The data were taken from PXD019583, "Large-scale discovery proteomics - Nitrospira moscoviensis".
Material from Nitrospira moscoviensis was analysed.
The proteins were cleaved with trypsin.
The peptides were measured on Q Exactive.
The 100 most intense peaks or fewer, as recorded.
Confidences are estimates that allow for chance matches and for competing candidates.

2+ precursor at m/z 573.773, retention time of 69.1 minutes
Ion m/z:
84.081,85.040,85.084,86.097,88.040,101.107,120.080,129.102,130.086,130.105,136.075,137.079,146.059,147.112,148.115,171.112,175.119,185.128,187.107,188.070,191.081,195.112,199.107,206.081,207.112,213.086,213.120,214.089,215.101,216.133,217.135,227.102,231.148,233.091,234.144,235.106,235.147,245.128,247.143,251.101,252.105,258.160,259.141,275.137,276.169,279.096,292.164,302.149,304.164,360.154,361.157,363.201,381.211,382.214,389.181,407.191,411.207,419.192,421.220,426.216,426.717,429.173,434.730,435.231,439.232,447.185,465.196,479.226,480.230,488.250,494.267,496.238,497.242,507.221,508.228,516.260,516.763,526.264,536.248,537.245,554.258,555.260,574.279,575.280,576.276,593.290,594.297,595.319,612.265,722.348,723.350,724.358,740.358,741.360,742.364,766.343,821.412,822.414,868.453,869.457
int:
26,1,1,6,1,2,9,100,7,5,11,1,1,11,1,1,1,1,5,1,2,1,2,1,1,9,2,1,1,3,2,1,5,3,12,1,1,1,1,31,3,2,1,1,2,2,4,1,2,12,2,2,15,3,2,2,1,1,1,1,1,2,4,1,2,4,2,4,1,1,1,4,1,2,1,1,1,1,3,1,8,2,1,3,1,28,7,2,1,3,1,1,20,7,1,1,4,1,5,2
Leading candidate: DYKFPDFSK, very high
Elemental formula: C55H75N11O16
Calculated monoisotopic mass: 1145.5393 Da
Matched intensity: 85%
Backbone bonds with an ion: 8 of 8
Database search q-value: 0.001
Specificity: one end was not made by the enzyme
What each peak is:
- 84.081: imm. K-NH3
- 85.084: imm. K-NH3+i
- 88.040: a1
- 101.107: imm. K
- 120.080: imm. F
- 129.102: y1-H2O
- 130.086: y1-NH3
- 130.105: y1-H2O+i
- 136.075: imm. Y
- 137.079: imm. Y+i
- 147.112: y1
- 148.115: y1+i
- 207.112: internal FS-CO
- 213.086: internal PD
- 214.089: internal PD+i
- 216.133: y2-H2O
- 217.135: internal FP-CO
- 234.144: y2
- 235.106: internal FS
- 235.147: y2+i
- 245.128: internal FP
- 251.101: a2
- 252.105: a2+i
- 276.169: internal KF
- 279.096: b2
- 292.164: internal YK
- 360.154: internal FPD
- 361.157: internal FPD+i
- 363.201: y3-H2O
- 381.211: y3
- 382.214: y3+i
- 389.181: b3-H2O
- 407.191: b3
- 426.216: y7-NH3^2
- 426.717: y7-NH3^2+i
- 434.730: y7^2
- 435.231: y7^2+i
- 439.232: internal YKF
- 447.185: internal PDFS
- 488.250: internal KFPD
- 496.238: y4
- 497.242: y4+i
- 507.221: internal FPDF
- 508.228: internal FPDF+i
- 516.260: y8^2
- 516.763: y8^2+i
- 526.264: a4
- 536.248: b4-H2O
- 554.258: b4
- 555.260: b4+i
- 593.290: y5
- 594.297: y5+i
- 722.348: y6-H2O
- 723.350: y6-H2O+i
- 724.358: y6-H2O+2i
- 740.358: y6
- 741.360: y6+i
- 742.364: y6+2i
- 766.343: b6
- 868.453: y7
- 869.457: y7+i